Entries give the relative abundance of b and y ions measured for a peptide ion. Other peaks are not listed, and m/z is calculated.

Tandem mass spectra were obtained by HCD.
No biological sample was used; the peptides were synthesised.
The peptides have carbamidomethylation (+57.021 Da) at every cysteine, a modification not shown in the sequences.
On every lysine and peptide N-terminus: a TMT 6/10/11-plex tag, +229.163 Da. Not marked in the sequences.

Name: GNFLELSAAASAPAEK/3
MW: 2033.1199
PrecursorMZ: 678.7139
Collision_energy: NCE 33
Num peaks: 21
337.21 21 y4++
372.73 3 y5++
376.28 13 y1
401.23 1 b2
487.28 23 y8++
505.32 12 y2
522.80 23 y9++
548.30 7 b3
576.36 7 y3
661.39 13 b4
673.41 100 y4
744.45 8 y5
790.43 32 b5
831.48 15 y6
902.51 6 y7
903.51 12 b6
973.55 5 y8
990.55 5 b7
1061.58 4 b8
1132.62 3 b9
1203.66 3 b10

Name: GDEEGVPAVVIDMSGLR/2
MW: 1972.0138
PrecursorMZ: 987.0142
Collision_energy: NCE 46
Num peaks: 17
175.12 59 y1
287.19 14 b1
345.22 8 y3
402.22 84 b2
432.26 11 y4
531.26 38 b3
563.30 91 y5
660.30 59 b4
678.32 6 y6
717.33 100 b5
816.39 56 b6
890.48 6 y8
913.45 6 b7
984.48 17 b8
1060.58 3 y10
1083.55 5 b9
1157.63 10 y11

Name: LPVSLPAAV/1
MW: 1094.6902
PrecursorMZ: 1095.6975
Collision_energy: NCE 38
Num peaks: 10
189.12 3 y2
260.16 2 y3
343.25 100 b1
357.21 17 y4
440.31 12 b2
470.30 1 y5
539.38 19 b3
626.41 47 b4
739.49 9 b5
907.58 2 b7